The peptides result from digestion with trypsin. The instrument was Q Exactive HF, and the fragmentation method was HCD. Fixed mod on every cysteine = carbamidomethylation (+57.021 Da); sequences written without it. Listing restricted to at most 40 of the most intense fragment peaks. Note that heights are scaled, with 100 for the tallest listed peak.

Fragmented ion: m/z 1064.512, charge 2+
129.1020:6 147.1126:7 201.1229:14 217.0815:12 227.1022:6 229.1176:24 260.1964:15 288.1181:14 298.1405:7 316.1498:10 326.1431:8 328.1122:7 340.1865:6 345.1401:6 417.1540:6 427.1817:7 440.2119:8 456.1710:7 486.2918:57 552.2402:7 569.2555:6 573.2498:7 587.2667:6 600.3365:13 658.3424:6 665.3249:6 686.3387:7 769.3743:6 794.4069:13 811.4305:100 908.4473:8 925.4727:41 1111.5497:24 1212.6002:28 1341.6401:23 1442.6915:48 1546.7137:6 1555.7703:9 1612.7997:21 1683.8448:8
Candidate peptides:
- VESEAGLTETWNPNNPELK | 99%
Mods: none
Backbone bonds with an ion: 15 of 18
Precursor neutral mass: 2127.009 Da
Matched peaks:
mz,ion
811.43,y7
486.29,y4
1442.69,y12
925.47,y8
1212.60,y10
1111.55,y9
229.12,b2
1341.64,y11
1612.80,y14
260.20,y2
201.12,a2
288.12,internal SEA
600.34,y5
794.41,y7-NH3
217.08,internal ES
316.15,b3
1555.77,y13
326.14,internal NPN
1683.84,y15
908.45,y8-NH3
298.14,b3-H2O
147.11,y1
686.34,b7
573.25,b6
427.18,b4-H2O
552.24,internal PNNPE
665.32,internal PNNPEL
129.10,y1-H2O
227.10,internal PE
345.14,internal SEAG
769.37,b8-H2O
658.34,a7
340.19,internal PEL